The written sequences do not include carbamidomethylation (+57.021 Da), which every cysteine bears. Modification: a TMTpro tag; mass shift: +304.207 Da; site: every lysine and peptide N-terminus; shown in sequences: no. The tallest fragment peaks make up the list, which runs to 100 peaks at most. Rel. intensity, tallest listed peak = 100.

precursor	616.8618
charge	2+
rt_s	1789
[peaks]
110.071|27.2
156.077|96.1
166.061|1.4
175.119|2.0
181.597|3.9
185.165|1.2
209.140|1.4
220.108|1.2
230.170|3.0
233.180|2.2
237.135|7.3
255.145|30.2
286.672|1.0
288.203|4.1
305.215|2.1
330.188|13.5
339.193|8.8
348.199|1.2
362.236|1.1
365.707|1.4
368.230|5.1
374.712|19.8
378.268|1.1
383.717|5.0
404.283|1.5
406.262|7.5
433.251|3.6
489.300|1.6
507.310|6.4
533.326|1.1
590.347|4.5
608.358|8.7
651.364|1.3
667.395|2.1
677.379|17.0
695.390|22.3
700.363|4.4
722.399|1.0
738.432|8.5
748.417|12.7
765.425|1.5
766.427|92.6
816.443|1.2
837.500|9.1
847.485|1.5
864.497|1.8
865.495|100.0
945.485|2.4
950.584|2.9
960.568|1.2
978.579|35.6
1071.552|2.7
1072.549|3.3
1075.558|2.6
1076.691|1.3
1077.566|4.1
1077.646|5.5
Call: TTTSAVIVH [99%]
Calculated monoisotopic mass: 1231.7097 Da | Precursor mass error: -0.5 ppm | Intensity explained: 83% | Cleavages seen: 8 of 8 | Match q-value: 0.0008 | Order taken from the database: none
Interpreted peaks:
ion	m/z
y1	156.077
y2	255.145
y3	368.230
b1	406.262
b2	507.310
b3	608.358
b4	695.390
b5	766.427
b6	865.495
b7	978.579
b8	1077.646
y2-H2O	237.135
b2-H2O	489.300
b3-H2O	590.347
b4-H2O	677.379
b5-H2O	748.417
b6-H2O	847.485
b7-H2O	960.568
a1	378.268
a4	667.395
a5	738.432
a6	837.500
a7	950.584
immonium H	110.071
tag ion	305.215

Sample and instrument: Sample species: Mus musculus. Conditions of this sample: material: liver; mixed channels: liver from 8 mouse strains (129S1/SvImJ, A/J, C57BL/6J, CAST/EiJ, NOD/ShiLtJ, NZO/HlLtJ, PWK/PhJ, WSB/EiJ). Protein cleavage by trypsin. Setup: Orbitrap Eclipse, HCD.